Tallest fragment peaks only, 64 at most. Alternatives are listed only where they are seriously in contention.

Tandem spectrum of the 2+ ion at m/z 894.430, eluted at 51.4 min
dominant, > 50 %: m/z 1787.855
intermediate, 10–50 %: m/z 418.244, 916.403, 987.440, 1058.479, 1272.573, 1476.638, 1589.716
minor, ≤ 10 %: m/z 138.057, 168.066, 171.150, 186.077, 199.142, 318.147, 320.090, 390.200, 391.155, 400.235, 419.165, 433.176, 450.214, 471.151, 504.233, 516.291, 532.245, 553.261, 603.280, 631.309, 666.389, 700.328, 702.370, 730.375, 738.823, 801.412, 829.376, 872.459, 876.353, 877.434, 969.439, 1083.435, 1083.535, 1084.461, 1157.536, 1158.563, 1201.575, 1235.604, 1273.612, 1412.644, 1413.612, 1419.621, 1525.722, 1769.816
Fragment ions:
* 390.200 = y3
* 553.261 = y4
* 700.328 = y5
* 829.376 = y6
* 916.403 = y7
* 987.440 = y8
* 1058.479 = y9
* 1157.536 = y10
* 1272.573 = y11
* 1419.621 = y12
* 1476.638 = y13
* 738.823 = y13²⁺
* 1589.716 = y14
* 199.142 = b2
* 516.291 = b5
* 631.309 = b6
* 730.375 = b7
* 801.412 = b8
* 872.459 = b9
* 1235.604 = b12
* 969.439 = y8-H2O
* 1525.722 = y14-CH4SO
* 171.150 = a2
* 1787.855 = parent
* 318.147 = internal IGM[Oxidation]
* 320.090 = internal GM[Oxidation]D
* 433.176 = internal IGM[Oxidation]D
What it could be:
  VVIGM[Oxidation]DVAASEFYNEK	almost certain
Modified residues: oxidation on M5 | Monoisotopic mass: 1786.8448 Da | Bond coverage: 12 of 15 | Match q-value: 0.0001 | Residues whose order the peaks leave open: N14-K16

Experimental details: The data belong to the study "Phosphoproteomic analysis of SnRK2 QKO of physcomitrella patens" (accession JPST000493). The sample: organism: Physcomitrella patens. Digest: trypsin. The spectra were recorded on TripleTOF 5600.